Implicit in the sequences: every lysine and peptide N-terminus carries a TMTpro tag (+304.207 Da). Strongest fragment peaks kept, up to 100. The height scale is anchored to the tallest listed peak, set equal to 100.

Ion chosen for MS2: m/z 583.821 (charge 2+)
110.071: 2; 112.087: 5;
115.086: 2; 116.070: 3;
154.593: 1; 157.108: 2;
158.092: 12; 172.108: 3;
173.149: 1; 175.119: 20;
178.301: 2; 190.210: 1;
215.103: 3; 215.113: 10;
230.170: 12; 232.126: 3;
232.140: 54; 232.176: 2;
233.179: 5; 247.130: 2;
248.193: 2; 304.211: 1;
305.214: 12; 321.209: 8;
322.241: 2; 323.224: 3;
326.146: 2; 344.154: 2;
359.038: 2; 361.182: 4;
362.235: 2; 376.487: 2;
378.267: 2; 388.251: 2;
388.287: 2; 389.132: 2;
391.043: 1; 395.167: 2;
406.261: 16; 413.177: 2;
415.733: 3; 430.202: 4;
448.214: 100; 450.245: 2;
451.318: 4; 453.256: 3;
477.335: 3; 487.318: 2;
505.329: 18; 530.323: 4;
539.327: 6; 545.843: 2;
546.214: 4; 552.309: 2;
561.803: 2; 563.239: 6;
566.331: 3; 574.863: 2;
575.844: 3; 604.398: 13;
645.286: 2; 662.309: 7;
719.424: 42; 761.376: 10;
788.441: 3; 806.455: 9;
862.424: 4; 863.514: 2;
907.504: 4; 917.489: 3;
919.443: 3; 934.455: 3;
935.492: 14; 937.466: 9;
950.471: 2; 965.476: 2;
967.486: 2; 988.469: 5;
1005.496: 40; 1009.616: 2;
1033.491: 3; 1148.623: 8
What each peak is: 112.087 -> Imm-R-NH3, 157.108 -> y1-H2O, 158.092 -> y1-NH3, 175.119 -> y1, 215.103 -> int VD, 215.113 -> y2-NH3, 232.140 -> y2, 305.214 -> intact tag, 344.154 -> y3-NH3, 361.182 -> y3, 378.267 -> a1, 389.132 -> int DSEG, 406.261 -> b1, 430.202 -> y4-H2O, 448.214 -> y4, 477.335 -> a2, 487.318 -> b2-H2O, 505.329 -> b2, 546.214 -> y5-NH3, 563.239 -> y5, 604.398 -> b3, 645.286 -> y6-NH3, 662.309 -> y6, 719.424 -> b4, 761.376 -> y7, 788.441 -> b5-H2O, 806.455 -> b5, 907.504 -> a6, 917.489 -> b6-H2O, 935.492 -> b6
Sequences that fit:
- TVVDSEGR (prob. 99%)
Mods: only the fixed ones
Elemental formula: C42[13C]7H84N12[15N]2O18
Calculated monoisotopic mass: 1165.6264 Da
Backbone bonds with an ion: 7 of 7
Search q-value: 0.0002
Protein: HCLS1-associated protein X-1 (Hax1, O35387)
Position in protein: 229-236
Taxon: Mus musculus

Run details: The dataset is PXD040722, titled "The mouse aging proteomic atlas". Taxonomy: Mus musculus. Sample conditions: strain: C57BL/6J; genotype: wild type; mixed in run: ages 6, 15, 24 and 30 months. Proteolytic enzyme: trypsin. Note that the instrument was Orbitrap Fusion Lumos.